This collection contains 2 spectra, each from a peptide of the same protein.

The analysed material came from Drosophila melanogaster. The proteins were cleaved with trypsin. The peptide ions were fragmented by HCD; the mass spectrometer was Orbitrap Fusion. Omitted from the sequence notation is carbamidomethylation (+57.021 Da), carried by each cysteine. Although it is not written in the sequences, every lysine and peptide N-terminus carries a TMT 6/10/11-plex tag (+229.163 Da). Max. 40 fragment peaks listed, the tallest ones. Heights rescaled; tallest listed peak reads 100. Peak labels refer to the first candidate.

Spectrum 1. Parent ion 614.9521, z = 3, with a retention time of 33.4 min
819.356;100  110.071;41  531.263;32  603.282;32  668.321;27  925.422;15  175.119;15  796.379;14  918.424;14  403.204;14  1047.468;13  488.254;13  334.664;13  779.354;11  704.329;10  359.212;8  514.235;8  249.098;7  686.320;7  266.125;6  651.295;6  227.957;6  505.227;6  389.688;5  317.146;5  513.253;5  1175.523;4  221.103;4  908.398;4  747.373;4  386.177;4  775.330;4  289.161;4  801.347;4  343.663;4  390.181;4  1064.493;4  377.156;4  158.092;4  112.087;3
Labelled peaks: 175.119 y1 +R, 289.161 y2 +N, 403.204 y3 +N, 531.263 y4 +Q, 668.321 y5 +H, 334.664 y5^2, 796.379 y6 +Q, 925.422 y7 +E, 359.212 b1 +E, 488.254 b2 +E, 603.282 b3 +D, 704.329 b4 +T, 819.356 b5 +D, 918.424 b6 +V, 1047.468 b7 +E, 1175.523 b8 +Q, 158.092 y1-NH3, 386.177 y3-NH3, 513.253 y4-H2O, 514.235 y4-NH3, 651.295 y5-NH3, 779.354 y6-NH3, 390.181 y6-NH3^2, 908.398 y7-NH3, 686.320 b4-H2O, 801.347 b5-H2O, 266.125 internal QH, 110.071 imm(H), 112.087 imm(R-NH3)
Putative IDs:
#1 EEDTDVEQHQNNR, probability 0.99

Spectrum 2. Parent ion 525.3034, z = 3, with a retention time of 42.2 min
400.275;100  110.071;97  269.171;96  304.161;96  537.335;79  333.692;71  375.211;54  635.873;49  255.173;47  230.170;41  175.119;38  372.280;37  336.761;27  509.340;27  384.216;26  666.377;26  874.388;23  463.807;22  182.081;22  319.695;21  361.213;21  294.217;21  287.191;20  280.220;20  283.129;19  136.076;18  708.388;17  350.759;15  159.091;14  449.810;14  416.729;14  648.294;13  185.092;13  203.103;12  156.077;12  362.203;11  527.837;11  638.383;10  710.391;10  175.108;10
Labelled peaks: 175.119 y1 +R, 304.161 y2 +E, 648.294 y6, 874.388 y8 +PE, 294.217 b1^2 +K, 350.759 b2^2 +L, 463.807 b4^2 +PE, 527.837 b6^2 +AG, 635.873 b8^2 +TD, 230.170 whole tag
Putative IDs:
#1 KLPEAGTDER, probability 0.99

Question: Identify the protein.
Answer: LD30155p (lost, Q9VN21).

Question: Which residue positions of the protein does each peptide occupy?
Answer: EEDTDVEQHQNNR (282-294), KLPEAGTDER (364-373).

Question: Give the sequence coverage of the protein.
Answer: The peptides include 23 of the 545 residues of the protein (4%).